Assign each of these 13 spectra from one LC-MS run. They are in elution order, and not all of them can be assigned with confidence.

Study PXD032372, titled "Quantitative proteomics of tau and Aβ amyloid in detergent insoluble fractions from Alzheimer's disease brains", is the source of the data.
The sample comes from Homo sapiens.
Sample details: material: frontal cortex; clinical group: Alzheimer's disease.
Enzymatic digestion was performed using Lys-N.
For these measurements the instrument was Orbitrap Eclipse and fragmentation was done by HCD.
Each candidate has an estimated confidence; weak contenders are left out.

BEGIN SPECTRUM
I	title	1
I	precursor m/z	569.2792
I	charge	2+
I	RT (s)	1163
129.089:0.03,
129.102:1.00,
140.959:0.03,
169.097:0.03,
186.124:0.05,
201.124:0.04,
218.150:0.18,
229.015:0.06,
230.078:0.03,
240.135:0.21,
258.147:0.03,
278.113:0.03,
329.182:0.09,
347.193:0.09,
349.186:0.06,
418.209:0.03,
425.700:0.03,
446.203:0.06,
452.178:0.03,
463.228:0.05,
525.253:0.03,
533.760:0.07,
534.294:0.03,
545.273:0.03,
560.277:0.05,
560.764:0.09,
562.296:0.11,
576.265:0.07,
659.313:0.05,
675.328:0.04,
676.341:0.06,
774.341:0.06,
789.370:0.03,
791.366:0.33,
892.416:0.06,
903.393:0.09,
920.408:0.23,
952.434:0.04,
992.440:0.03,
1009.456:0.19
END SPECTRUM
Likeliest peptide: KGYNVNDEKA
Reliability: 99%
Alternatives: none in contention
Neutral mass: 1136.544 Da
Assigned peaks: 218.150 -> y2; 347.193 -> y3; 576.265 -> y5; 675.328 -> y6; 789.370 -> y7; 952.434 -> y8; 1009.456 -> y9; 186.124 -> b2; 349.186 -> b3; 463.228 -> b4; 562.296 -> b5; 676.341 -> b6; 791.366 -> b7; 920.408 -> b8; 201.124 -> y2-NH3; 329.182 -> y3-H2O; 992.440 -> y9-NH3; 169.097 -> b2-NH3; 446.203 -> b4-NH3; 545.273 -> b5-NH3; 659.313 -> b6-NH3; 774.341 -> b7-NH3; 892.416 -> a8; 560.277 -> precursor-H2O^2+; 560.764 -> precursor-NH3^2+; 230.078 -> internal ND; 278.113 -> internal YN

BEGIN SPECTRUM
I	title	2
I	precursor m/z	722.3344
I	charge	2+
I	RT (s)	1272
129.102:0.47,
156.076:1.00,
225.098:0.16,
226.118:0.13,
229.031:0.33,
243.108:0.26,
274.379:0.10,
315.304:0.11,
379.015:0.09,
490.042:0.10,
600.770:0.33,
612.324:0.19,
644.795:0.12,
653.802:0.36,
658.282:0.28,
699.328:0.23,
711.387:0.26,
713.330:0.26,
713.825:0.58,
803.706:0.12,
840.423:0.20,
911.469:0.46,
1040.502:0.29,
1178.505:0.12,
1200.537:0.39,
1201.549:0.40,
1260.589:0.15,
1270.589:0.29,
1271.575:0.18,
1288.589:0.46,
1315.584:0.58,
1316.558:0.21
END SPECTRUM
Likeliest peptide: KDC[Carbamidomethyl]EAEVRAAASH
Reliability: 99%
Alternatives: none in contention
Neutral mass: 1442.654 Da
Assigned peaks: 156.076 -> y1; 243.108 -> y2; 612.324 -> y6; 711.387 -> y7; 840.423 -> y8; 911.469 -> y9; 1040.502 -> y10; 1200.537 -> y11; 600.770 -> y11^2+; 1315.584 -> y12; 658.282 -> y12^2+; 1201.549 -> b11; 1288.589 -> b12; 644.795 -> b12^2+; 225.098 -> y2-H2O; 226.118 -> b2-H2O; 1270.589 -> b12-H2O; 1271.575 -> b12-NH3; 1260.589 -> a12; 713.330 -> precursor-H2O^2+; 713.825 -> precursor-NH3^2+

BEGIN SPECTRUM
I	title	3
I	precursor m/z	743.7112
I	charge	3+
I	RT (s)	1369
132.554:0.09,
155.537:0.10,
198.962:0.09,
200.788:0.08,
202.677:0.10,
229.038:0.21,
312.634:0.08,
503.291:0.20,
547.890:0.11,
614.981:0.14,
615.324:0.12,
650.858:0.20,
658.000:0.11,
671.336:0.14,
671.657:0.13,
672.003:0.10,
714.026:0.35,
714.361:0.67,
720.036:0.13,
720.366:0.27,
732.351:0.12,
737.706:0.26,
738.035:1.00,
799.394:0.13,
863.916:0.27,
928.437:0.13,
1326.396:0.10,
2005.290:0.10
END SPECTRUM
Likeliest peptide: KEEERQEALRQAEEERKA
Reliability: 90%
Alternatives: none in contention
Neutral mass: 2228.112 Da
Assigned peaks: 503.291 -> y4; 615.324 -> y10^2+; 614.981 -> y15^3+; 658.000 -> y16^3+; 799.394 -> b13^2+; 863.916 -> b14^2+; 928.437 -> b15^2+; 737.706 -> precursor-H2O^3+; 738.035 -> precursor-NH3^3+

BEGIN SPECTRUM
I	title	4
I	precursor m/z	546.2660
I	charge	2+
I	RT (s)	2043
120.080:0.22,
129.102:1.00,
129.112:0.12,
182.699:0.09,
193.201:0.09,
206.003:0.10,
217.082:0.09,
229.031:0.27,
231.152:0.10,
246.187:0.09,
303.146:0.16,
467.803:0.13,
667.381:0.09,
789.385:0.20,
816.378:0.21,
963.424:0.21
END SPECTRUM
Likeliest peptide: KFGNDVQHF
Reliability: 90%
Alternatives: none in contention
Neutral mass: 1090.517 Da
Assigned peaks: 303.146 -> y2; 816.378 -> y7; 963.424 -> y8; 789.385 -> b7; 120.080 -> Imm-F

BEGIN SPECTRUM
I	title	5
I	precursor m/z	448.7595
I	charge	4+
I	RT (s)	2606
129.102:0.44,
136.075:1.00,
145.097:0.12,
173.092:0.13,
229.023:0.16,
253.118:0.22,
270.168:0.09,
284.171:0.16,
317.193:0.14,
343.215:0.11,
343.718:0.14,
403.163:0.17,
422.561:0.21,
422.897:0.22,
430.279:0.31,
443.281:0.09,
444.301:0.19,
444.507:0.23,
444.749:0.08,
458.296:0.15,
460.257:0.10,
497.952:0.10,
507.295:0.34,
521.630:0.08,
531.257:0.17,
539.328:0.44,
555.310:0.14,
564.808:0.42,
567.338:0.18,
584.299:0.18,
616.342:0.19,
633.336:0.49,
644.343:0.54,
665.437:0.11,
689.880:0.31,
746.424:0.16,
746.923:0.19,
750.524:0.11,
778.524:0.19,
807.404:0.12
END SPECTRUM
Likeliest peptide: KTALIHDGLARGIREAA
Reliability: 99%
Alternatives: none in contention
Neutral mass: 1791.009 Da
Assigned peaks: 616.342 -> y6; 507.295 -> y10^2+; 564.808 -> y11^2+; 633.336 -> y12^2+; 422.561 -> y12^3+; 689.880 -> y13^2+; 460.257 -> y13^3+; 746.424 -> y14^2+; 497.952 -> y14^3+; 521.630 -> y15^3+; 555.310 -> y16^3+; 444.507 -> precursor-NH3^4+; 422.897 -> y12^3+ iso1; 746.923 -> y14^2+ iso1
Likely co-fragmented peptide: KVRLPALHIAAR (3+), giving 317.193 -> y3; 430.279 -> y4; 567.338 -> y5; 778.524 -> b7

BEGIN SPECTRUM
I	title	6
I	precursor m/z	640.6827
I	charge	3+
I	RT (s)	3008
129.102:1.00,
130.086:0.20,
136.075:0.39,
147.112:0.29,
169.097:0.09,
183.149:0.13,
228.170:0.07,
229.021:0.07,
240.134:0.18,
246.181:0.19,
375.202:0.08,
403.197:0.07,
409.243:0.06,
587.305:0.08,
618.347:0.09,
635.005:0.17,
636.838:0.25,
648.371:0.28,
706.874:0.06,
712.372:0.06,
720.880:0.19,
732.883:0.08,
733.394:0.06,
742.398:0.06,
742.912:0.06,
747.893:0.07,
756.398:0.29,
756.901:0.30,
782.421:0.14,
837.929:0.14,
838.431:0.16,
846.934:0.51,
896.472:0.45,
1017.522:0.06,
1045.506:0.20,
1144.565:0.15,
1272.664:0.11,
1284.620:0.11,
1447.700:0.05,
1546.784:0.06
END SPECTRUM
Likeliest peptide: KVEVNDRQGFVPAAYVK
Reliability: 99%
Alternatives: none in contention
Neutral mass: 1919.026 Da
Assigned peaks: 147.112 -> y1; 246.181 -> y2; 409.243 -> y3; 648.371 -> y6; 618.347 -> y11^2+; 732.883 -> y13^2+; 782.421 -> y14^2+; 846.934 -> y15^2+; 896.472 -> y16^2+; 228.170 -> b2; 587.305 -> b10^2+; 1272.664 -> b11; 636.838 -> b11^2+; 720.880 -> b13^2+; 756.398 -> b14^2+; 837.929 -> b15^2+; 129.102 -> y1-H2O; 130.086 -> y1-NH3; 1546.784 -> y14-NH3; 838.431 -> y15-NH3^2+; 712.372 -> b13-NH3^2+; 747.893 -> b14-NH3^2+; 635.005 -> precursor-NH3^3+; 169.097 -> internal PA; 240.134 -> internal PAA; 403.197 -> internal PAAY; 136.075 -> Imm-Y; 756.901 -> b14^2+ iso1

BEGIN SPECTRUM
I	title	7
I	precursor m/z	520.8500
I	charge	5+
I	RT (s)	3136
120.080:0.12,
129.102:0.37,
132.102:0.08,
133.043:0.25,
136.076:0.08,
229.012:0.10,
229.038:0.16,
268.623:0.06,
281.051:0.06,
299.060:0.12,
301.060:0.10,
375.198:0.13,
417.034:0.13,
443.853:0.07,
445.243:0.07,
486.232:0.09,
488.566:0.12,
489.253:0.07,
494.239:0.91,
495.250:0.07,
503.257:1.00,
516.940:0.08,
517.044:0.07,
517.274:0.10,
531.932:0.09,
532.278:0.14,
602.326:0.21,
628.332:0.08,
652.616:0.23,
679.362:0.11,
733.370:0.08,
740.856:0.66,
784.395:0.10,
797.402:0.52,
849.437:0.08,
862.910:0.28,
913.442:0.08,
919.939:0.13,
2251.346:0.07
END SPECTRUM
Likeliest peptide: KRIDDGHRLC[Carbamidomethyl]NDLMNC[Carbamidomethyl]VQERA
Reliability: 90%
Alternatives: none in contention
Neutral mass: 2599.214 Da
Assigned peaks: 375.198 -> y3; 503.257 -> y4; 602.326 -> y5; 628.332 -> b5; 740.856 -> b12^2+; 494.239 -> b12^3+; 797.402 -> b13^2+; 531.932 -> b13^3+; 862.910 -> b14^2+; 919.939 -> b15^2+; 486.232 -> y4-NH3; 133.043 -> Imm-C(cam)

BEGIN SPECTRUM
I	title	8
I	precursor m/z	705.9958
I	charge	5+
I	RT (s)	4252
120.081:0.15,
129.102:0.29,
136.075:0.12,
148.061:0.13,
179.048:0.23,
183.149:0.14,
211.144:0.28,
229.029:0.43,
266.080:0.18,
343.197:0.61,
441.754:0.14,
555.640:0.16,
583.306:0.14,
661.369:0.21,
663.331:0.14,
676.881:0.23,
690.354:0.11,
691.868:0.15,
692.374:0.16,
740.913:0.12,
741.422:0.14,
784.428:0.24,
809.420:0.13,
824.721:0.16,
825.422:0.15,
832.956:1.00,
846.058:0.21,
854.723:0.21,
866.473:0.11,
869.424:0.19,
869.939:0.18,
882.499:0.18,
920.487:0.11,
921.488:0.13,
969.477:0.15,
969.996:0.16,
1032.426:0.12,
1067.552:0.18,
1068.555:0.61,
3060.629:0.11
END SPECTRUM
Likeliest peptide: KRPASTAGLPTAGLPTATGLPSGAPPGVATIRRTPST
Reliability: 60%
Alternatives: none in contention
Neutral mass: 3524.943 Da
Assigned peaks: 676.881 -> y13^2+; 740.913 -> y15^2+; 784.428 -> y16^2+; 832.956 -> y17^2+; 555.640 -> y17^3+; 882.499 -> b9; 441.754 -> b9^2+; 866.473 -> b19-NH3^2+; 343.197 -> internal TAGL

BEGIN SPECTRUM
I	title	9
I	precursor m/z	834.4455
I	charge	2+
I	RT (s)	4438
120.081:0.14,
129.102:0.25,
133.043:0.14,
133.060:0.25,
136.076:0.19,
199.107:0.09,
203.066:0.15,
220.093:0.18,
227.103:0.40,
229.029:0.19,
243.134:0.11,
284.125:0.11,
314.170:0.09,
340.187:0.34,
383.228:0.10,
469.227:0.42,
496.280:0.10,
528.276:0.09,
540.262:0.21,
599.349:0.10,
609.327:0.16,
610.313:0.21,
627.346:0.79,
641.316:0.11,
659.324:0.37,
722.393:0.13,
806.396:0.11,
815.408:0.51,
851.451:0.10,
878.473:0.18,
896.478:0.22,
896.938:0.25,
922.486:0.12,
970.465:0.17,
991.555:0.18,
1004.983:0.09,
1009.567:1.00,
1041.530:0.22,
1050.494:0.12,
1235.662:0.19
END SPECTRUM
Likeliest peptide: KEAQAVPATLPELEAT
Reliability: 90%
Alternatives: none in contention
Neutral mass: 1666.876 Da
Assigned peaks: 659.324 -> y6; 528.276 -> b5; 627.346 -> b6; 896.478 -> b9; 1009.567 -> b10; 1235.662 -> b12; 641.316 -> y6-H2O; 610.313 -> b6-NH3; 878.473 -> b9-H2O; 991.555 -> b10-H2O; 496.280 -> b10-H2O^2+; 599.349 -> a6; 199.107 -> internal PE-CO; 227.103 -> internal PE; 243.134 -> internal EL; 314.170 -> internal LEA; 340.187 -> internal LPE; 383.228 -> internal PATL; 469.227 -> internal PELE; 540.262 -> internal PELEA; 609.327 -> internal PATLPE

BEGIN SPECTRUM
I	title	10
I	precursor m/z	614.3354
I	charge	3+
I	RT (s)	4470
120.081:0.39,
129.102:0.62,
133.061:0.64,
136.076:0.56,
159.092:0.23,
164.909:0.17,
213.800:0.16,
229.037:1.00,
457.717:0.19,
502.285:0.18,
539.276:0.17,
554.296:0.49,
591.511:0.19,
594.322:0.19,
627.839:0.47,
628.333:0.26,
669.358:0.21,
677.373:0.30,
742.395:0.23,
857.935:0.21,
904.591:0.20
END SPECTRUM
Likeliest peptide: KTQHGVLSQQFVELIN
Reliability: 90%
Alternatives: none in contention
Neutral mass: 1839.984 Da
Assigned peaks: 133.061 -> y1; 742.395 -> y13^2+; 554.296 -> b10^2+; 627.839 -> b11^2+; 677.373 -> b12^2+; 120.081 -> Imm-F

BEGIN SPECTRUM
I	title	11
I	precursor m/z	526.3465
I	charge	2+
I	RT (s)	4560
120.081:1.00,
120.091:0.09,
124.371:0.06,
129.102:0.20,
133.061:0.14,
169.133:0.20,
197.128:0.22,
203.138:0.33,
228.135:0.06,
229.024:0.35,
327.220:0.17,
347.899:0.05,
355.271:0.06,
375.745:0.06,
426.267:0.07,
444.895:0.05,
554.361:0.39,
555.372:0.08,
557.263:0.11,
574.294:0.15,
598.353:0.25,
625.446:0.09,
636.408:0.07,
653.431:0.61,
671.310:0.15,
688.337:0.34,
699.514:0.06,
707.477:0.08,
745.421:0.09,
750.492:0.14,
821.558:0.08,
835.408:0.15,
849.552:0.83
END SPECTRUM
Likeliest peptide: KVVNIVPVIA
Reliability: 90%
Alternatives: none in contention
Neutral mass: 1050.678 Da
Assigned peaks: 203.138 -> y2; 554.361 -> b5; 653.431 -> b6; 327.220 -> b6^2+; 375.745 -> b7^2+; 849.552 -> b8; 636.408 -> b6-NH3; 821.558 -> a8; 426.267 -> internal VVNI
Likely co-fragmented peptide: KLLQDFFNGRDLN (3+), giving 133.061 -> y1; 355.271 -> b3; 574.294 -> y5; 598.353 -> b5; 688.337 -> y6; 745.421 -> b6

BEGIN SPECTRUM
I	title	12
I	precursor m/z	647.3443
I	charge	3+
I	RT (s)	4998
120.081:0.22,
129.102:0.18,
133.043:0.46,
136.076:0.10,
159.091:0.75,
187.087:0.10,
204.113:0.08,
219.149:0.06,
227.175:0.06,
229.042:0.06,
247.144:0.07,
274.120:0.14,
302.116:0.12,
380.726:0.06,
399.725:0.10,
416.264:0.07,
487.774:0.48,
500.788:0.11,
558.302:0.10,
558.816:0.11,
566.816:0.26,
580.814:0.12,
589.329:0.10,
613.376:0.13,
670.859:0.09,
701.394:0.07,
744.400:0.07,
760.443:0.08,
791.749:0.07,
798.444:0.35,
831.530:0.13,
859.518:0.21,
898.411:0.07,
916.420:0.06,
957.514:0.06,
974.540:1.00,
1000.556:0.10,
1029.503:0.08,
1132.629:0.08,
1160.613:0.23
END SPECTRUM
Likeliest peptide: KEWQEQSIIPNLARID
Reliability: 90%
Alternatives: none in contention
Neutral mass: 1939.011 Da
Assigned peaks: 701.394 -> y6; 798.444 -> y7; 399.725 -> y7^2+; 916.420 -> b7; 1029.503 -> b8; 898.411 -> b7-H2O; 159.091 -> Imm-W

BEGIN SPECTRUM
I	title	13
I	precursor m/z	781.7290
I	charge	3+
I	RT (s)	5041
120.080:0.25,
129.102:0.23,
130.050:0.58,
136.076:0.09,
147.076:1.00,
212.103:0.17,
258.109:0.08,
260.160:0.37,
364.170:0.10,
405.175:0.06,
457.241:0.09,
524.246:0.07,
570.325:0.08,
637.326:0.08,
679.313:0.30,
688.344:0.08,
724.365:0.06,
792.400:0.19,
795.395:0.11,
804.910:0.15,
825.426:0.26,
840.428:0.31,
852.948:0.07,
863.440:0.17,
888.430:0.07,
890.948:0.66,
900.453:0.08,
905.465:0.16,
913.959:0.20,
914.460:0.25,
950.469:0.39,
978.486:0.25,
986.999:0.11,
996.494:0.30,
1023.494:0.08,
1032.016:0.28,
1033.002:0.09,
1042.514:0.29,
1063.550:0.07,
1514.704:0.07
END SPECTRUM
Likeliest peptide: KNVDLSTFYQNRAAAFEQLQ
Reliability: 90%
Alternatives: none in contention
Neutral mass: 2342.165 Da
Assigned peaks: 147.076 -> y1; 260.160 -> y2; 457.241 -> b4; 570.325 -> b5; 905.465 -> b8; 804.910 -> b14^2+; 840.428 -> b15^2+; 913.959 -> b16^2+; 978.486 -> b17^2+; 1042.514 -> b18^2+; 130.050 -> y1-NH3; 258.109 -> internal EQ; 405.175 -> internal FEQ; 120.080 -> Imm-F; 136.076 -> Imm-Y; 914.460 -> b16^2+ iso1